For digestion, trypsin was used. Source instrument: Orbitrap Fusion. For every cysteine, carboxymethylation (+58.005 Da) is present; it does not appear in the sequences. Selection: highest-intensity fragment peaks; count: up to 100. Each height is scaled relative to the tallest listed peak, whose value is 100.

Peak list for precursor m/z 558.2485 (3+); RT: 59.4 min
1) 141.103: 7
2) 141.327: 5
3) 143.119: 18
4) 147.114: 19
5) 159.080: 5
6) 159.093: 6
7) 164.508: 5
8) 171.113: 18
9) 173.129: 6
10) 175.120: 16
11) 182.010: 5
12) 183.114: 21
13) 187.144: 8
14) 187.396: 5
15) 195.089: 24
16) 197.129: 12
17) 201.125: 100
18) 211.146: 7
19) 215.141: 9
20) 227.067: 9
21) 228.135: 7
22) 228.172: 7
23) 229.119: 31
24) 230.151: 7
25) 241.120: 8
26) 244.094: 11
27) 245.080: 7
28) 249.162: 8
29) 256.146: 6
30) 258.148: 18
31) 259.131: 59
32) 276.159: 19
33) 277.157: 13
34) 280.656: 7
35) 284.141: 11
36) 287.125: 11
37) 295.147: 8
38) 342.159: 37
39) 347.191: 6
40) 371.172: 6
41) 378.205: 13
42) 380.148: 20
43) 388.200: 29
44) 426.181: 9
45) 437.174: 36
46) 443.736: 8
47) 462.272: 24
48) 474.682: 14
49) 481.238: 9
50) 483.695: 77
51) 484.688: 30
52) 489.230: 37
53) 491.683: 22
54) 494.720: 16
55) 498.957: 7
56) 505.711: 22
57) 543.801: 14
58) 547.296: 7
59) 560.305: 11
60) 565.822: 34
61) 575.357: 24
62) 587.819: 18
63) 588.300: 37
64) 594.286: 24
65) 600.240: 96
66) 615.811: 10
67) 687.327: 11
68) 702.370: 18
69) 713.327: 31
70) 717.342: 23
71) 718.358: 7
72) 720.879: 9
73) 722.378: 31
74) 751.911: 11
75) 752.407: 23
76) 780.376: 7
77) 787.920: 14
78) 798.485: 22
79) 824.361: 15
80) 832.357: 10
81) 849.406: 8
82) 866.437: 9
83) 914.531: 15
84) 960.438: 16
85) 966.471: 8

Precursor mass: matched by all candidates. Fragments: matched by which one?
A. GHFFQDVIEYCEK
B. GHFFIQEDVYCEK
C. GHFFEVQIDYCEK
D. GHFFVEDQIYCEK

D = GHFFVEDQIYCEK. Matched b and y ions by option: 7 for A, 7 for B, 8 for C and 11 for D.

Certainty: 99%
Fragment matches:
147.114	y1
195.089	b2
258.148	y2-18
259.131	y2-17
276.159	y2
342.159	b3
437.174	y3
489.230	b4
560.305	a5
588.300	b5
600.240	y4
713.327	y5
717.342	b6
824.361	y6-17
960.438	b8